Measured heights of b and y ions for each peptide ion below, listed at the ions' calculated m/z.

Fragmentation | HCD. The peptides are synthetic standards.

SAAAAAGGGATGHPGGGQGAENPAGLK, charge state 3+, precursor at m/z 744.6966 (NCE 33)
1547.756	12 [y17]
1446.708	36 [y16]
1389.687	24 [y15]
1252.628	885 [y14]
1155.575	85 [y13]
1098.554	59 [y12]
1041.532	39 [y11]
1037.507	22 [y25^2+]
1001.988	120 [y24^2+]
984.511	19 [y10]
966.470	382 [y23^2+]
930.951	661 [y22^2+]
895.432	1000 [y21^2+]
866.922	234 [y20^2+]
856.452	106 [y9]
838.411	158 [y19^2+]
809.900	43 [y18^2+]
799.431	30 [y8]
786.374	11 [b11]
774.382	147 [y17^2+]
728.394	62 [y7]
723.858	100 [y16^2+]
695.347	108 [y15^2+]
688.819	35 [b18^2+]
626.818	245 [y14^2+]
624.789	13 [b17^2+]
614.289	23 [b9]
599.351	201 [y6]
596.279	34 [b16^2+]
557.268	20 [b8]
500.246	17 [b7]
485.308	524 [y5]
443.225	98 [b6]
388.255	32 [y4]
372.188	458 [b5]
317.218	276 [y3]
301.151	757 [b4]
260.197	87 [y2]
230.114	599 [b3]
159.076	196 [b2]
147.113	133 [y1]

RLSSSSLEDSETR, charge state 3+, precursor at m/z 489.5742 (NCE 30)
975.474	21 [b9]
860.447	58 [b8]
849.395	62 [y7]
736.311	766 [y6]
731.405	458 [b7]
618.321	1000 [b6]
607.268	922 [y5]
531.289	129 [b5]
492.241	458 [y4]
444.257	58 [b4]
425.201	29 [y7^2+]
405.209	110 [y3]
357.224	24 [b3]
304.138	14 [y5^2+]
276.167	307 [y2]
246.624	28 [y4^2+]
175.119	150 [y1]

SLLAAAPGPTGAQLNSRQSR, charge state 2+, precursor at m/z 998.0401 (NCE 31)
1539.799	101 [y15]
1468.761	533 [y14]
897.982	111 [y18^2+]
841.440	170 [y17^2+]
805.922	124 [y16^2+]
770.403	392 [y15^2+]
734.884	1000 [y14^2+]
527.319	165 [b6]
456.282	368 [b5]
390.210	112 [y3]
385.245	299 [b4]
314.207	280 [b3]
262.151	88 [y2]
201.123	94 [b2]
175.119	186 [y1]

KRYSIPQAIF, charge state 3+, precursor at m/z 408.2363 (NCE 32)
944.531	226 [b8]
873.494	104 [b7]
648.383	346 [b5]
535.299	34 [b4]
529.311	20 [b9^2+]
472.769	245 [b8^2+]
437.251	269 [b7^2+]
373.221	103 [b6^2+]
324.695	56 [b5^2+]
279.170	31 [y2]
166.086	1000 [y1]

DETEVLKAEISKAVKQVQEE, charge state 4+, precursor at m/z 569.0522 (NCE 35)
1058.584	14 [y9]
1015.494	15 [b9]
930.489	82 [y8]
900.017	89 [y16^2+]
885.486	32 [b16^2+]
859.452	66 [y7]
850.483	99 [y15^2+]
793.941	118 [y14^2+]
760.384	99 [y6]
729.894	117 [y13^2+]
720.058	31 [y19^3+]
709.383	19 [b19^3+]
694.375	50 [y12^2+]
687.320	20 [b6]
677.044	757 [y18^3+]
666.369	28 [b18^3+]
643.361	224 [y17^3+]
629.854	46 [y11^2+]
623.682	21 [b17^3+]
600.347	176 [y16^3+]
590.660	14 [b16^3+]
574.235	37 [b5]
573.312	81 [y10^2+]
567.324	80 [y15^3+]
564.793	94 [b10^2+]
529.796	28 [y9^2+]
529.630	65 [y14^3+]
504.230	15 [y4]
475.167	51 [b4]
465.748	10 [y8^2+]
405.162	92 [y3]
346.124	109 [b3]
277.103	182 [y2]
245.077	1000 [b2]
148.060	742 [y1]

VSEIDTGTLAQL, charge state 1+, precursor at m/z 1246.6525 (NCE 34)
987.499	45 [b10]
916.462	60 [b9]
803.378	193 [b8]
703.398	20 [y7]
702.330	122 [b7]
645.309	168 [b6]
544.261	391 [b5]
429.234	431 [b4]
331.198	177 [y3]
316.150	1000 [b3]
260.160	306 [y2]
187.108	237 [b2]
132.102	25 [y1]